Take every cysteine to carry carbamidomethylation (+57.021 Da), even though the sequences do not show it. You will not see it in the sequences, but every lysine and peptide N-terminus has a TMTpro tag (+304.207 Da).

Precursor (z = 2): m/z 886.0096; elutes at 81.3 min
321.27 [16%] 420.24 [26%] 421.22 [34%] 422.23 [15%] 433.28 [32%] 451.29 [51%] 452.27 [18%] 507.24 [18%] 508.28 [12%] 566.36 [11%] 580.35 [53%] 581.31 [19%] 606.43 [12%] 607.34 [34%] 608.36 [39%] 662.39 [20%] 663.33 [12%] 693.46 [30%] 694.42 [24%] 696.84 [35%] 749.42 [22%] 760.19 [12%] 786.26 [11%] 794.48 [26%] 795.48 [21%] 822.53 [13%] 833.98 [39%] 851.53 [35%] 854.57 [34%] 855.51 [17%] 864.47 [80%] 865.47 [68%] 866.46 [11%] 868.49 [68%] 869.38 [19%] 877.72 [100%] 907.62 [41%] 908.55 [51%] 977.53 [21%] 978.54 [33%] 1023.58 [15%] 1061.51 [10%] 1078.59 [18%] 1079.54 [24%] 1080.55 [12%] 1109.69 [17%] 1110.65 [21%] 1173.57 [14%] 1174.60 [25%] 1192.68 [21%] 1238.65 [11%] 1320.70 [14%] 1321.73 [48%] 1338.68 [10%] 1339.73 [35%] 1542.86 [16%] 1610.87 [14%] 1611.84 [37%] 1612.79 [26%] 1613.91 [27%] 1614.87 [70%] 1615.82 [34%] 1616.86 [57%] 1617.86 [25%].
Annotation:
  451.29 y1+
  580.35 y2+
  693.46 y3+
  794.48 y4+
  907.62 y5+
  1109.69 y7+
  1338.68 y9+
  433.28 b1+
  662.39 b3+
  749.42 b4+
  864.47 b5+
  977.53 b6+
  1078.59 b7+
  1320.70 b9+
  1321.73 y9-NH3+
  1061.51 b7-NH3+
  1173.57 b8-H2O+
  1174.60 b8-NH3+
  452.27 y1+ isotope
  581.31 y2+ isotope
Ranked matches:
1) QTQSDLTIEK - almost certain, 99%
Elemental formula: C64[13C]14H133N15[15N]4O26 | Precursor error: +1.5 ppm | Matched intensity: 31% | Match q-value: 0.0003 | Taxon: Homo sapiens | Observed mass: 1770.005 Da | Residues the ladder does not order: T2-Q3

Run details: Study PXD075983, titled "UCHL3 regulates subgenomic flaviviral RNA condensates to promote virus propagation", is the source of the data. Sample: Homo sapiens. Recorded for this sample: strain: HEK293; material: streptavidin pulldown of cell lysate; extract: biotinylated proteins (BASU proximity labelling, streptavidin enrichment); mixed conditions: ZIKV sfRNA-BoxB or control RNA motif, Zika virus or mock infection. Digestion of the proteins employed trypsin. MS/MS on Q Exactive HF, fragmentation by CID. Fragments were measured at unit resolution, so match them within 0.5 m/z.